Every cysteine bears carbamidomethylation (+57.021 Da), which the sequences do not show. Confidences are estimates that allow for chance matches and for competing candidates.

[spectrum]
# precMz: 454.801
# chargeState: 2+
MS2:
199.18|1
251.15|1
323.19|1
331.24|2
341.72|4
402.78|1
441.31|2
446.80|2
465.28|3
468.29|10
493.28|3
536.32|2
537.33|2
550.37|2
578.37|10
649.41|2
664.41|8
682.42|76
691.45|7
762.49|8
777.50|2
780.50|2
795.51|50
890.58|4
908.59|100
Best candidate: IIK[hydroxyisobutyryl]HIAK
ID confidence: moderate
Alternative assignments: IIK[hydroxyisobutyryl]HLAK - very weak
The I/L forms fit the peaks equally well.
Neutral mass: 907.587 Da
Ions assigned (top candidate):
331.24  y3+
468.29  y4+
682.42  y5+
341.72  y5++
795.51  y6+
441.31  b3+
578.37  b4+
691.45  b5+
762.49  b6+
199.18  a2+
908.59  precursor+
251.15  internal HI
465.28  internal IK[hydroxyisobutyryl]H
536.32  internal K[hydroxyisobutyryl]HIA

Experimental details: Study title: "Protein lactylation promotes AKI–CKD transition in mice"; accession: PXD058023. Material from Mus musculus was analysed. Experimental condition: material: kidney. The proteins had been digested by trypsin. Spectrometer: timsTOF Pro. Note that fragments of known charge are reported as if singly charged.